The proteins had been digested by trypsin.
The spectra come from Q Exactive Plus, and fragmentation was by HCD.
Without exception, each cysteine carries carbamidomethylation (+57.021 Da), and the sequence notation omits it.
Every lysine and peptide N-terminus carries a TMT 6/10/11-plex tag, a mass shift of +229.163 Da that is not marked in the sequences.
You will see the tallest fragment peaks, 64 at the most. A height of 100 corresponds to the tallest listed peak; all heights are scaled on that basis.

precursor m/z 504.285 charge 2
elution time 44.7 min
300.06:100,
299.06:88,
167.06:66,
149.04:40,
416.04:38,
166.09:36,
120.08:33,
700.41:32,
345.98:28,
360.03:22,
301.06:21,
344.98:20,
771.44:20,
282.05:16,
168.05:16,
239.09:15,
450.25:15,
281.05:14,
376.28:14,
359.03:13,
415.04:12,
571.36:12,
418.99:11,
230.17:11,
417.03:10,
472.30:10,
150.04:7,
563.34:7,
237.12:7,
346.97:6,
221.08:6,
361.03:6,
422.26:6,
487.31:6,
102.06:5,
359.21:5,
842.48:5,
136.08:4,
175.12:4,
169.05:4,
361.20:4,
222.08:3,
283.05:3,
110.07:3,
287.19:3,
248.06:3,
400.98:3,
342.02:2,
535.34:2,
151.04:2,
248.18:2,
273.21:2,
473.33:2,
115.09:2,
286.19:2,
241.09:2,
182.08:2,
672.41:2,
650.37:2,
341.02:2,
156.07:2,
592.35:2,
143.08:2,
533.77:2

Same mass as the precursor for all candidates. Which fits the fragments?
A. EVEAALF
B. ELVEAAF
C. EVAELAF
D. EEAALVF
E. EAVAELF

B, which is ELVEAAF.

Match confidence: 0.98
Peaks accounted for: 102.06 is imm(E); 120.08 is imm(F); 166.09 is y1; 230.17 is tag ion; 237.12 is y2; 359.21 is b1; 472.30 is b2; 571.36 is b3; 672.41 is a4; 700.41 is b4; 771.44 is b5; 842.48 is b6